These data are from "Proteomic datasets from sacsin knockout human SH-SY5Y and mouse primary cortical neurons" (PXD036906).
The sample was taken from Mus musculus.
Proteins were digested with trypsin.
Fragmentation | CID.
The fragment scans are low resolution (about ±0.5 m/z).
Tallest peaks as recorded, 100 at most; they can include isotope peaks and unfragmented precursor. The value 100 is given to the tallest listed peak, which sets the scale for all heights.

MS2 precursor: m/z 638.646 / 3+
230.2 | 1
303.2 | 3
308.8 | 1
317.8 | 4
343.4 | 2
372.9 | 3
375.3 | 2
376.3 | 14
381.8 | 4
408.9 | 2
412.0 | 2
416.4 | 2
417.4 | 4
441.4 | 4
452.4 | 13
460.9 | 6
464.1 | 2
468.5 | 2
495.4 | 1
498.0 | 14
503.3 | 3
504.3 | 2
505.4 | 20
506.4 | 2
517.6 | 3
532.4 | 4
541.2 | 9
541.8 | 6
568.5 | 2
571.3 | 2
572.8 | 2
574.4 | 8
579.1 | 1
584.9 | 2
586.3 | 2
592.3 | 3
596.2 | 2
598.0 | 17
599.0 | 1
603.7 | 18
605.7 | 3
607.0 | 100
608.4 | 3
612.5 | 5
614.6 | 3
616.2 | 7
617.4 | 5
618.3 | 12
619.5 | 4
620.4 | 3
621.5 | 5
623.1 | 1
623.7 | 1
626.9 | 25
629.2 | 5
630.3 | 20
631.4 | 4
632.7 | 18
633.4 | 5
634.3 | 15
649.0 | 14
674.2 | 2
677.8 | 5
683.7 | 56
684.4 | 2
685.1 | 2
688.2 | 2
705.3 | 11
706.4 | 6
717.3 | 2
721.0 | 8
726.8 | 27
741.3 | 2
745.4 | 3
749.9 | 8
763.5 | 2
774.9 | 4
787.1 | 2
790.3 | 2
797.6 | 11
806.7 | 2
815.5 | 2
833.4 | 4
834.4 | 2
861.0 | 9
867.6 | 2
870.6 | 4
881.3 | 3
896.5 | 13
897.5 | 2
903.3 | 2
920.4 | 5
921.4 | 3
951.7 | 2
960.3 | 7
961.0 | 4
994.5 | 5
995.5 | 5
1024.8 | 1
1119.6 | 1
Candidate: [TMT6plex]-YAQEC[Carbamidomethyl]LSQSDSLQR
Estimated probability: 0.90
Next best: -
Modified residues: a TMT 6/10/11-plex tag on the N-terminus and carbamidomethylation on C5 | Formula: C76[13C]4H129N22[15N]O29S | Theoretical neutral mass: 1912.9152 Da | Bond coverage: 9 of 13 | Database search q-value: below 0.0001 | Protein match: RUN and FYVE domain-containing protein 2 (Rufy2, Q8R4C2) | Position in protein: 420-433 | Organism: Mus musculus | Observed mass: 1912.916 Da
Peaks accounted for:
y2+: 303.2
y3+: 416.4
y7++: 417.4
y8++: 460.9
b6++: 498.0
y4+: 503.3
b7++: 541.2
b3-H2O+: 574.4
b3+: 592.3
y5+: 618.3
precursor-H2O+++: 632.7
b9++: 649.0
y6+: 705.3
b12-H2O++: 797.6
y7+: 833.4
y7+ isotope: 834.4
b5+: 881.3
y8+: 920.4
y8+ isotope: 921.4
b6+: 994.5